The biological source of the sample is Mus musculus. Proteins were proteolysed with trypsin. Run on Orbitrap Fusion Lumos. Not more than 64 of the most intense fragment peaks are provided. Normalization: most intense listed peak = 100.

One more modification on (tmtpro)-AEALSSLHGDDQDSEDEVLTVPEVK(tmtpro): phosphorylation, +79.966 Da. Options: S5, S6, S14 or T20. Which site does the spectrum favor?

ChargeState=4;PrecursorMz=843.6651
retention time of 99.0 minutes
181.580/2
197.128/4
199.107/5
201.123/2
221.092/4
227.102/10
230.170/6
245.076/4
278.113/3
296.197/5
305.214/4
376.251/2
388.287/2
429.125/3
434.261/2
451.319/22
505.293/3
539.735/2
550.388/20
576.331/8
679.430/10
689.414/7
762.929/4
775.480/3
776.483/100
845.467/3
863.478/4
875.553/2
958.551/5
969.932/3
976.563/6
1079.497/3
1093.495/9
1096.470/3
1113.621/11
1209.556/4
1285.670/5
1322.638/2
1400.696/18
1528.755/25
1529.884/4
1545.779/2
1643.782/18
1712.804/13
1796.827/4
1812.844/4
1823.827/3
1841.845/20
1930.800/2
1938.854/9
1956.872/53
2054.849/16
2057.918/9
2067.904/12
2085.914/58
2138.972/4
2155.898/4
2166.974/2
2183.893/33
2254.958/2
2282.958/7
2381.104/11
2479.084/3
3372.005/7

Modification at S14 explains b16 at 2054.849, b17 at 2183.893 and b18 at 2282.958; modification at T20 does not. Checked against b11 at 1400.696, b12 at 1528.755 and b13 at 1643.782: S14 fits, no fit for S6. Localization to S14 is in line with b11 at 1400.696, b12 at 1528.755 and b13 at 1643.782; localization to S5 is not. The peptide is (tmtpro)-AEALSSLHGDDQDS(ph)EDEVLTVPEVK(tmtpro), with the modification on S14.

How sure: almost certain, 99%
Assignments: {"y1 +K(tmtpro)": 451.319, "y2 +V": 550.388, "y3 +E": 679.430, "y4 +P": 776.483, "y5 +V": 875.553, "b1 +(tmtpro)-A": 376.251, "b2 +E": 505.293, "b3 +A": 576.331, "b4 +L": 689.414, "b6 +SS": 863.478, "b7 +L": 976.563, "b8 +H": 1113.621, "b10 +GD": 1285.670, "b11 +D": 1400.696, "b12 +Q": 1528.755, "b13 +D": 1643.782, "b16 +S(ph)ED": 2054.849, "b17 +E": 2183.893, "b18 +V": 2282.958, "b6-18": 845.467, "b7-18": 958.551, "b14-98": 1712.804, "b15-98": 1841.845, "b16-98": 1956.872, "b17-98": 2085.914, "b20-18": 2479.084, "a17": 2155.898, "a18": 2254.958, "int. VP": 197.128, "int. PE-28": 199.107, "int. LS": 201.123, "int. PE": 227.102, "int. ED": 245.076, "tag ion": 305.214}